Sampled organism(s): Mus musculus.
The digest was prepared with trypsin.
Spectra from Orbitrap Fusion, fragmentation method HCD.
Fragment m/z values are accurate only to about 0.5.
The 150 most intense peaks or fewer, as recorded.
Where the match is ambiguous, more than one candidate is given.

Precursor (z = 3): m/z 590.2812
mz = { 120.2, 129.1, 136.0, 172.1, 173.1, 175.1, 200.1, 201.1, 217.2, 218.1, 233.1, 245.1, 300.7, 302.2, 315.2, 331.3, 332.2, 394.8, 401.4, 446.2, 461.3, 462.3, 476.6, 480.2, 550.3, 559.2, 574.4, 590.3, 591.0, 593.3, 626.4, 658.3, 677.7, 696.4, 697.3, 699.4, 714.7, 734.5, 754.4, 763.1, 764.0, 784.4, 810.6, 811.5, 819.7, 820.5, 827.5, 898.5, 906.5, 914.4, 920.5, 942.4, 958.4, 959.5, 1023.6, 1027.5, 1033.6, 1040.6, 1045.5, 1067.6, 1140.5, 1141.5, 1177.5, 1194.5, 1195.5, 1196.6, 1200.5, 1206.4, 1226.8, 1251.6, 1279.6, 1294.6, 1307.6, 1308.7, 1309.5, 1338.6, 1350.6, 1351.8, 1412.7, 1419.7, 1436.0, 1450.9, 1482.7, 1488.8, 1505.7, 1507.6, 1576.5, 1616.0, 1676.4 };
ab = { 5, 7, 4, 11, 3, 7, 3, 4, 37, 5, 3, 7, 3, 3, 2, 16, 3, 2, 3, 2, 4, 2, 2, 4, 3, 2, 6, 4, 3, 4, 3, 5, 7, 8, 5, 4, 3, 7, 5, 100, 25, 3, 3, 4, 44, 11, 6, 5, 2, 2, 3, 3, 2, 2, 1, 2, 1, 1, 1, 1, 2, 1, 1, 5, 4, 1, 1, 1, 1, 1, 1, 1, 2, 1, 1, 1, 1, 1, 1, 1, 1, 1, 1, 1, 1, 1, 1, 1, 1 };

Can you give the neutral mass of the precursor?
Neutral mass = 3 × (m/z − 1.00728) = 1767.822 Da.

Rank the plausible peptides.
MLGNGRLEAMCFDGVR
Reliability: 99%
Could also be: none close

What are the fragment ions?
mz,ion
120.2,imm. F
175.1,y1
217.2,a2
245.1,b2
302.2,b3
331.3,y3
446.2,y4
593.3,y5
696.4,y6
697.3,y6 iso1
734.5,y13 2+
763.1,y14 2+
819.7,y15 2+
827.5,y7
898.5,y8
942.4,b9
1140.5,y10
1141.5,y10 iso1